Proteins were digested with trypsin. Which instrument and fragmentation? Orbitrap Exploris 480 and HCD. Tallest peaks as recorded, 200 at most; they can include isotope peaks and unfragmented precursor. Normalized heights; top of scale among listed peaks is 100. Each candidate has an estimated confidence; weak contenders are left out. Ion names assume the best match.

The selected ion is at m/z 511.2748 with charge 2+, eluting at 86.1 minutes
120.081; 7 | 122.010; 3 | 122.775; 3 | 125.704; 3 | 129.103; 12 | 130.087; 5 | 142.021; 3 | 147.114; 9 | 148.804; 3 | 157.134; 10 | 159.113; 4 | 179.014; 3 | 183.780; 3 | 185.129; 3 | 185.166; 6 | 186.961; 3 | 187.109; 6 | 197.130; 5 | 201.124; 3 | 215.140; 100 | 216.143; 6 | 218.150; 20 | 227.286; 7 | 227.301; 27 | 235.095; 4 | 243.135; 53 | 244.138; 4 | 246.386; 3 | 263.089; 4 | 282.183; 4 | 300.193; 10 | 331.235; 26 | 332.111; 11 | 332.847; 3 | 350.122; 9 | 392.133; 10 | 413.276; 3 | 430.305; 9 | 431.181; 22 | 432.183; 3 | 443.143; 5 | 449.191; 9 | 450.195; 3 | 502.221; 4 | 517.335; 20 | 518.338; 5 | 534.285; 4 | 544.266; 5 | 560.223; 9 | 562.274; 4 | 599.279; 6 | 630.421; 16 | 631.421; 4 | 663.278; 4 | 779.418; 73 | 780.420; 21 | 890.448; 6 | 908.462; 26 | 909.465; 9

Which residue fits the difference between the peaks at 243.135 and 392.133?
Subtraction gives 148.998, which matches the residue mass of cysteine (C) with methylthio (MMTS) blocking (148.997).

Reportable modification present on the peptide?
Yes, it bears methylthio (MMTS) blocking on C3.

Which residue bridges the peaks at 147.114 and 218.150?
gap=71.036; residue=alanine (A); residue mass=71.037

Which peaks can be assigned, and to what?
147.114 [y1]; 218.150 [y2]; 331.235 [y3]; 430.305 [y4]; 517.335 [y5]; 630.421 [y6]; 779.418 [y7]; 908.462 [y8]; 243.135 [b2]; 392.133 [b3]; 129.103 [y1-H2O]; 130.087 [y1-NH3]; 201.124 [y2-NH3]; 413.276 [y4-NH3]; 890.448 [y8-H2O]; 215.140 [a2]; 157.134 [internal LA-CO]; 159.113 [internal SV-CO]; 185.129 [internal LA]; 187.109 [internal SV]; 235.095 [internal C[Methylthio]L-CO]; 263.089 [internal C[Methylthio]L]; 282.183 [internal LSV-H2O]; 300.193 [internal LSV]; 332.111 [internal C[Methylthio]LS-H2O]; 350.122 [internal C[Methylthio]LS]; 449.191 [internal C[Methylthio]LSV]; 216.143 [a2 13C]; 244.138 [b2 13C]; 450.195 [internal C[Methylthio]LSV 13C]; 518.338 [y5 13C]; 631.421 [y6 13C]; 780.420 [y7 13C]; 909.465 [y8 13C]

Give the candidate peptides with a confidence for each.
LEC[Methylthio]LSVLAK
Probability correct: 99%
Other contenders: -

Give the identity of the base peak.
What appears at m/z 215.140 is a2, namely the first 2 residues (LE), charge 1+, minus CO.

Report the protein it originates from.
(thale cress) hypothetical protein (AT9943_LOCUS23186, A0A7G2FN03), residues 713 to 721; number of other genes with the same peptide: 5.